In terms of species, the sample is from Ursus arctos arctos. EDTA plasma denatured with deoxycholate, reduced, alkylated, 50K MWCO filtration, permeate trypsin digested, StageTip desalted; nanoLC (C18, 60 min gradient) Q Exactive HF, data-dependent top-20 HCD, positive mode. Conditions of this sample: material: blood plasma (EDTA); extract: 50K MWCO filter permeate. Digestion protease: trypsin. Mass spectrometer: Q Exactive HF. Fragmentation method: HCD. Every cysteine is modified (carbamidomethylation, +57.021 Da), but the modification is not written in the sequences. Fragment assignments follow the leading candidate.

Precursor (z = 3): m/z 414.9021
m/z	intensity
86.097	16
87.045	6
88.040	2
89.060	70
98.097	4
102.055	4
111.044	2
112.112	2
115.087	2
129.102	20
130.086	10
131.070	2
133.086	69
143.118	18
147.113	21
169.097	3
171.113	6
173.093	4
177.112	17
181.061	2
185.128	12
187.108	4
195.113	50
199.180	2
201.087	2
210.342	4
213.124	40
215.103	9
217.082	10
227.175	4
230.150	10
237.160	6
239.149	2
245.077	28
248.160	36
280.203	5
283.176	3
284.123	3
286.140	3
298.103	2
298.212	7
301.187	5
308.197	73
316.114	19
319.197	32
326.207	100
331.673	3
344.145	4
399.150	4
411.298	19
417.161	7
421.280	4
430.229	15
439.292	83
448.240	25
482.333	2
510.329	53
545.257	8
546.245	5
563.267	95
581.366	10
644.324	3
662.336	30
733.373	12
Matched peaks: y1 +K 147.11; y2 +T 248.16; y3 +A 319.20; y4 +E 448.24; y5 +D 563.27; y6 +V 662.34; y6²⁺ 331.67; y7 +A 733.37; b2 +[Delta:H(2)C(2)]-VS 213.12; b3 +L 326.21; b4 +L 439.29; b5 +A 510.33; b6 +A 581.37; y1-H2O 129.10; y1-NH3 130.09; y2-H2O 230.15; y3-H2O 301.19; y4-H2O 430.23; y5-H2O 545.26; y5-NH3 546.25; y6-H2O 644.32; b2-H2O 195.11; b3-H2O 308.20; b4-H2O 421.28; a1 98.10; a2 185.13; a3 298.21; a4 411.30; a5 482.33; int(AV-CO) 143.12; int(AV) 171.11; int(AT) 173.09; int(VD-CO) 187.11; int(LL-CO) 199.18; int(EA) 201.09; int(VD) 215.10; int(DE-CO) 217.08; int(LL) 227.18; int(DE) 245.08; int(AVD) 286.14; int(DEA-H2O) 298.10; int(DEA) 316.11; int(VDE) 344.15; int(DEAT) 417.16; imm. L/I 86.10; imm. D 88.04; imm. E 102.06
Match: [Delta:H(2)C(2)]-VSLLAAVDEATK (90%)
Mods: an acetaldehyde adduct on the N-terminus | Calculated mass: 1241.6867 Da | Intensity explained: 82% | Bonds covered: 10 of 11 | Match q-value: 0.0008 | Source protein: Apolipoprotein A-I (APOA1, A0A452S0P0) | Measured neutral mass: 1241.684 Da | Residues whose order the peaks leave open: V1-S2